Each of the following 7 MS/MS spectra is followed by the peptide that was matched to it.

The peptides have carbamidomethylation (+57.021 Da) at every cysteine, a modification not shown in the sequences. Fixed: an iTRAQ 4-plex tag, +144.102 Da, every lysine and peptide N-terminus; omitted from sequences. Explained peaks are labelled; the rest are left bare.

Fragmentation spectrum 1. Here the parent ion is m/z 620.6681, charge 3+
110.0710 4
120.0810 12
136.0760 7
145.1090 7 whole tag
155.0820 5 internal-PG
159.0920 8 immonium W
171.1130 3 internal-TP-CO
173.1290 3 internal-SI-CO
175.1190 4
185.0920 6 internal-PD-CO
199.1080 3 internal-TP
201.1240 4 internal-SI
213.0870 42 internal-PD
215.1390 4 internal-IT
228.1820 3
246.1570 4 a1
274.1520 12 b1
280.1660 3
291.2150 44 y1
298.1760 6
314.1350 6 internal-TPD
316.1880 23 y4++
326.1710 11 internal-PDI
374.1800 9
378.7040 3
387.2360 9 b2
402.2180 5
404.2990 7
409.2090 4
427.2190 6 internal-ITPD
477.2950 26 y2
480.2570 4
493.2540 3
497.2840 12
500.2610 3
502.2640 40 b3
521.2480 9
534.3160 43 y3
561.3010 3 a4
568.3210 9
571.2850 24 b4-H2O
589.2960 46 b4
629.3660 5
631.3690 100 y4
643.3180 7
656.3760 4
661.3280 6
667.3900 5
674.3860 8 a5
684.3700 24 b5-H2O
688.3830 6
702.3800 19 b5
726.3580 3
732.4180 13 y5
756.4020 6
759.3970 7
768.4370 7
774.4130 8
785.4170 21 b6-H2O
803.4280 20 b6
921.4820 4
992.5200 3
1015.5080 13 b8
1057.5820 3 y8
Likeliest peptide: ELDSITPDITPGWK
Conf.: 0.99

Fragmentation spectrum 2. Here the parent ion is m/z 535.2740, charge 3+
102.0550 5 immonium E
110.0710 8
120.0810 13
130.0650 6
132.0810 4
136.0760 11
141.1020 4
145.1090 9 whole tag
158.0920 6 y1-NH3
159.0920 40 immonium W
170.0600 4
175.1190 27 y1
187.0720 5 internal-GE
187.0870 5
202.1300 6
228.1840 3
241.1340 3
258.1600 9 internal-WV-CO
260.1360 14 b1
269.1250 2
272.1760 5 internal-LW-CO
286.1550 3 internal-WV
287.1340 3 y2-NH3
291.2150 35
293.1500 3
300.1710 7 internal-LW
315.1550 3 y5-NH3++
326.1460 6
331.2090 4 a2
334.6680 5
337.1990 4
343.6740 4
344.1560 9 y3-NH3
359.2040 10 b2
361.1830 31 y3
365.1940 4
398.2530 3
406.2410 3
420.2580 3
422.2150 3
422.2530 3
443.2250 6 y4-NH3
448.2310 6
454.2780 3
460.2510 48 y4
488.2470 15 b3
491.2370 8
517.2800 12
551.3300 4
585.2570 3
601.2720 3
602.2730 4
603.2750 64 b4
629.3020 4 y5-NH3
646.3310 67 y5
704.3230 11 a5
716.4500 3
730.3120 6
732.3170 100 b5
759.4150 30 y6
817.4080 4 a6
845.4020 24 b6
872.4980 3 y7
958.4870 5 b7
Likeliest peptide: DVEDEILWVGER
Conf.: 0.99

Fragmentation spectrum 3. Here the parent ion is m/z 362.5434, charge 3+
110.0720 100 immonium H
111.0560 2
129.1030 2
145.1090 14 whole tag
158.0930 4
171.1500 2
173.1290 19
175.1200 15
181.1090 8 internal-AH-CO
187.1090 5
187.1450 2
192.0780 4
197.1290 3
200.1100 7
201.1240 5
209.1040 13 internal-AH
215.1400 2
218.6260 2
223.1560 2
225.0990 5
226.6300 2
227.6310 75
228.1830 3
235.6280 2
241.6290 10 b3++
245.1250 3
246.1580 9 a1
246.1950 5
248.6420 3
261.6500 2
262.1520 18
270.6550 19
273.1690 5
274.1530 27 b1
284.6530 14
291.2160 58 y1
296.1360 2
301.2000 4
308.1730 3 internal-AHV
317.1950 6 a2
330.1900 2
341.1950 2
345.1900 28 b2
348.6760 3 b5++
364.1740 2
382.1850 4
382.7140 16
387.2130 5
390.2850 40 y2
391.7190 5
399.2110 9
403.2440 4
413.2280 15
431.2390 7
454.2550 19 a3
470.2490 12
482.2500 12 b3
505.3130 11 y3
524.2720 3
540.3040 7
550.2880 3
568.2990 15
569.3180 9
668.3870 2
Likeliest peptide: EAHVDVK
Conf.: 0.99

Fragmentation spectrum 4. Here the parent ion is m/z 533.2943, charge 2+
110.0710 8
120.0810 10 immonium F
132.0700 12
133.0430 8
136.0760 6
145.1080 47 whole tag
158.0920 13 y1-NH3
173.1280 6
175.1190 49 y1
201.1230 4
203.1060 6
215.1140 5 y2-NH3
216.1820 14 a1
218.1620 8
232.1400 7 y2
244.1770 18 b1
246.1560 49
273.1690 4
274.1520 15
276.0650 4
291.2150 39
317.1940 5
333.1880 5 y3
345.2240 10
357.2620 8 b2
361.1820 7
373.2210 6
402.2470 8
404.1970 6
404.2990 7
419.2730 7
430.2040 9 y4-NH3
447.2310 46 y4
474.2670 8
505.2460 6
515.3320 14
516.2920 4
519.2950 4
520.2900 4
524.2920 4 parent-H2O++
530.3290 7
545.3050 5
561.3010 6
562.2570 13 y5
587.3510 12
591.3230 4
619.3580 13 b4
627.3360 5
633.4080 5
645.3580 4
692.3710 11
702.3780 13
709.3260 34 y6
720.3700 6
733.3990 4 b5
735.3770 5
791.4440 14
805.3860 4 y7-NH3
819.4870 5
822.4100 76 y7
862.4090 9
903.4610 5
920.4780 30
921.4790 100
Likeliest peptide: VLFDNTGR
Conf.: 0.99

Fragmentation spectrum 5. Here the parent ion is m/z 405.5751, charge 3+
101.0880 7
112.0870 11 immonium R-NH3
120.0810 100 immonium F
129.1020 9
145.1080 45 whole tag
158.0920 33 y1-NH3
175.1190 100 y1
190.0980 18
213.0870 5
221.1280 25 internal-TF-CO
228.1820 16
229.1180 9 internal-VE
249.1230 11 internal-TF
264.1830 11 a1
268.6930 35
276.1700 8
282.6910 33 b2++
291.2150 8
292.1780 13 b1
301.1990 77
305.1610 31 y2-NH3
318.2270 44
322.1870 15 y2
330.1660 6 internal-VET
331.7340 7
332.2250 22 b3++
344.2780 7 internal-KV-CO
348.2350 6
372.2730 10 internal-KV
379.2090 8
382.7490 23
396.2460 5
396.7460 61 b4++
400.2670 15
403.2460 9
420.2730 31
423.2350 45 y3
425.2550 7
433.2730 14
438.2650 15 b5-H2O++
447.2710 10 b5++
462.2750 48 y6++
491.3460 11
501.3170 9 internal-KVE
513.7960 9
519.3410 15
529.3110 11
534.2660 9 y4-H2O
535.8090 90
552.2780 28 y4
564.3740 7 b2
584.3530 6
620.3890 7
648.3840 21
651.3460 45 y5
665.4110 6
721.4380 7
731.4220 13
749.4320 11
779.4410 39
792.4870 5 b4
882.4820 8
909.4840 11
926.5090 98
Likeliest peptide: FKVETFR
Conf.: 0.99

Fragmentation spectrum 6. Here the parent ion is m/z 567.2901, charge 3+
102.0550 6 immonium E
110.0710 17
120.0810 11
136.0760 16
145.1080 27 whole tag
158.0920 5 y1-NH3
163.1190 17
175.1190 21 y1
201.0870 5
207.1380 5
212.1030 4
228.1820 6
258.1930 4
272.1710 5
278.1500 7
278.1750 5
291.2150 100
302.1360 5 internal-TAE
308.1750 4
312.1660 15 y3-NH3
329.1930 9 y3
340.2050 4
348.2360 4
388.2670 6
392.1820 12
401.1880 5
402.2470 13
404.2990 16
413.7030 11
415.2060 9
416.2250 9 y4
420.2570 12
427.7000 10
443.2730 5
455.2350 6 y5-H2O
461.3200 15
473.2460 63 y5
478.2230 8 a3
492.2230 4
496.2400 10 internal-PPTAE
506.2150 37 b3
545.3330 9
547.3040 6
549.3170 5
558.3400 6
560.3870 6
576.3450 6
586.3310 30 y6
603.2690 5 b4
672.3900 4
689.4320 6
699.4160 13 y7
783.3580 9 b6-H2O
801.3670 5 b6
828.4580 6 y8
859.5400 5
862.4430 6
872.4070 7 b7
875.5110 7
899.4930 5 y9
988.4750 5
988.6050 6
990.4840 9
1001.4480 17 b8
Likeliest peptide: NSCPPTAELLGSPGR
Conf.: 0.99

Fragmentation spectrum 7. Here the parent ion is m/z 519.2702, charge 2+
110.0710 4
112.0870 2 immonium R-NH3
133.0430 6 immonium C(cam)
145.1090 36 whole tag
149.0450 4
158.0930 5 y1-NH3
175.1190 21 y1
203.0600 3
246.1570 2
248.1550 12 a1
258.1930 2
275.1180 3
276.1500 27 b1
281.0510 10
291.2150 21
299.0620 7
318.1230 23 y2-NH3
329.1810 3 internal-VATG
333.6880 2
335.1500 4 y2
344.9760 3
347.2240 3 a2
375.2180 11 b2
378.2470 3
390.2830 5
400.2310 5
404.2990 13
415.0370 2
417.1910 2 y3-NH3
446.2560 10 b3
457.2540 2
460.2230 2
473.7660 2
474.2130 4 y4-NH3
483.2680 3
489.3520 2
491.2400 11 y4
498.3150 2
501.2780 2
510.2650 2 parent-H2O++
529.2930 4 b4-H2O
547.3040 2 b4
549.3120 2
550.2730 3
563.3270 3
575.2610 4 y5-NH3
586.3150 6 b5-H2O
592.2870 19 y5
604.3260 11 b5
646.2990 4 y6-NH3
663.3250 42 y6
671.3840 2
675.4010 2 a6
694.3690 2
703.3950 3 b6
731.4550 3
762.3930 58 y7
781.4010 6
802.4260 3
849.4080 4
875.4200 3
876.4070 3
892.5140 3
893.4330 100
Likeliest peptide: MVATGVCR
Conf.: 0.99

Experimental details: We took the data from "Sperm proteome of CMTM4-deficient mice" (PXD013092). The analysed material came from Mus musculus. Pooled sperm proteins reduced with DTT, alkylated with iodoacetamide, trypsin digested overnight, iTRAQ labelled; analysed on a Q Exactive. Sample conditions: material: sperm; itraq mix: Cmtm4 knockout and wild type. Enzyme: trypsin. The mass spectrometer used for acquisition was Q Exactive.